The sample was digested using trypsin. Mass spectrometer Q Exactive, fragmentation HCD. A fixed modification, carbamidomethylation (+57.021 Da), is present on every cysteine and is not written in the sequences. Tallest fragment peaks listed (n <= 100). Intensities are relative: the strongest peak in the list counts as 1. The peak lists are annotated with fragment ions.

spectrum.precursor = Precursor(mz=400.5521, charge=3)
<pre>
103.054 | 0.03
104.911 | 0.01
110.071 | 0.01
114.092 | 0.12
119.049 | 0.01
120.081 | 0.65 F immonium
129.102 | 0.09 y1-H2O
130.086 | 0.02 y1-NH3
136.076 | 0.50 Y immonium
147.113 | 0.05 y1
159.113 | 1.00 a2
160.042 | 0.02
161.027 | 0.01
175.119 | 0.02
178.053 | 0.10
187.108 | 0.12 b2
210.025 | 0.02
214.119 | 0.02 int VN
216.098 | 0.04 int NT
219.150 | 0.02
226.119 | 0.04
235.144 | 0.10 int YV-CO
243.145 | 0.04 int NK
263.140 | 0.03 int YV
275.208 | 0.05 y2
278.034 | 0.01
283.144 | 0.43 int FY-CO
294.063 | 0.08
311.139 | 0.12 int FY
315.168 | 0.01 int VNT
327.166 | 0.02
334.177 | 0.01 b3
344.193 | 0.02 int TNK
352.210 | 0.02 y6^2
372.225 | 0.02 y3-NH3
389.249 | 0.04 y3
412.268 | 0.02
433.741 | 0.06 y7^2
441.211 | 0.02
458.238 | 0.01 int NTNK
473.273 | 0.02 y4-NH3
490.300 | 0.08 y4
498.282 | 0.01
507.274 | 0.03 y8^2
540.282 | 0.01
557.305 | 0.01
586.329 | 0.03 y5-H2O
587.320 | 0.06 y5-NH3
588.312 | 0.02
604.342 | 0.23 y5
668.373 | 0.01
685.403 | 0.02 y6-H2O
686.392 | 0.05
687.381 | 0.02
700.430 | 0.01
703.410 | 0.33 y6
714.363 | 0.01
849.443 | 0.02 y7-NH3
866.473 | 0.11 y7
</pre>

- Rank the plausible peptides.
  SVFYVNTNKK
Reliability: confident